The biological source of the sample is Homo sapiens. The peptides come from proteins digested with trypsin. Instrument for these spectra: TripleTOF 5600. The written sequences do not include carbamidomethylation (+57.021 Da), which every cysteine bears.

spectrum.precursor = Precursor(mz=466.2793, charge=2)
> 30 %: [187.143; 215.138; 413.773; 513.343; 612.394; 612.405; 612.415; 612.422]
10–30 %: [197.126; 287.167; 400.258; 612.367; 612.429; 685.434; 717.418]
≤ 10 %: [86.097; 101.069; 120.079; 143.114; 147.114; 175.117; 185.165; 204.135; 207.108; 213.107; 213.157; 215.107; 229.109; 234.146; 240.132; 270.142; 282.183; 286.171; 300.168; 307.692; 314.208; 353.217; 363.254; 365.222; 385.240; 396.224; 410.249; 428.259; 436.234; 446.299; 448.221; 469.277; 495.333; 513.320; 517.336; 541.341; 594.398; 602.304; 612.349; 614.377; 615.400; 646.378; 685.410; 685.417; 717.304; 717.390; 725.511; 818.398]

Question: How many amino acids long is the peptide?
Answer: Number of residues: 8.

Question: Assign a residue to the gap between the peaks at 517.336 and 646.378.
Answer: The step is 129.042; glutamate (E) has residue mass 129.043 and matches it.

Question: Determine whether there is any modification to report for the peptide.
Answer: Modifications to report: none.

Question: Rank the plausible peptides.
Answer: {"TLAELKTR": "90%"}

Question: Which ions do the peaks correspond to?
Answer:
L/I immonium	86.097
y1	175.117
a2	187.143
b2-H2O	197.126
b2	215.138
b3	286.171
y4	517.336
y5	646.378
y6	717.418